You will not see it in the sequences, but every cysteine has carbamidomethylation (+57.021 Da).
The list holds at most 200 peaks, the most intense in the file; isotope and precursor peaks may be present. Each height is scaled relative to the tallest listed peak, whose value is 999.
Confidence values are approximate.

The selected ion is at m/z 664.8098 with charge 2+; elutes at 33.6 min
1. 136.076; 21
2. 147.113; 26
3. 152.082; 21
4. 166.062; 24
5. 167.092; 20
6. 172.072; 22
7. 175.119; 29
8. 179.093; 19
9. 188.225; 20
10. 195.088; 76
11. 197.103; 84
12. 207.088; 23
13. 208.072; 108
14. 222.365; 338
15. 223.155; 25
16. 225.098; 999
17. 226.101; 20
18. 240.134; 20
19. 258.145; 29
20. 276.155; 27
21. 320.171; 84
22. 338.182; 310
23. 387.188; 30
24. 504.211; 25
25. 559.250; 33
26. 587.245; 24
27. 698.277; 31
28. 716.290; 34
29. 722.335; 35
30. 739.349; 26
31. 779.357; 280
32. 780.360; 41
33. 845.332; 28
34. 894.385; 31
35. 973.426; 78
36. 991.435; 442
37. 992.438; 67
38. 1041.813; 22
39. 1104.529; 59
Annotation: y1+ (147.113); y2+ (276.155); y6+ (722.335); y7+ (779.357); y8+ (894.385); y9+ (991.435); y10+ (1104.529); b2+ (225.098); b3+ (338.182); y2-H2O+ (258.145); y3-H2O+ (387.188); y9-H2O+ (973.426); b2-H2O+ (207.088); b3-H2O+ (320.171); a2+ (197.103); int. PDGPGY (587.245); imm. Y (136.076); b2+ isotope (226.101); y7+ isotope (780.360); y9+ isotope (992.438)
ID: SHIPDGPGYEEK
Confidence in the match: high
Other contenders: none
Elemental formula: C58H85N15O21; Monoisotopic mass: 1327.6044 Da; Error: +0.5 ppm; Matched intensity: 75%; Bonds covered: 7 of 11; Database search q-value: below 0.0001; Precursor neutral mass: 1327.605 Da; Order taken from the database: S1-H2, P7-E10

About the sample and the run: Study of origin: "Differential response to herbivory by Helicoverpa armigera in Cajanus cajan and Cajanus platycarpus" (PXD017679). The sample is from Cajanus cajan. Leaf protein extraction, FASP digestion with trypsin, C18 stage-tip cleanup, LC-MS/MS on Q Exactive HF. Experimental condition: material: leaf. Proteolysis was carried out with trypsin. Run on Q Exactive HF.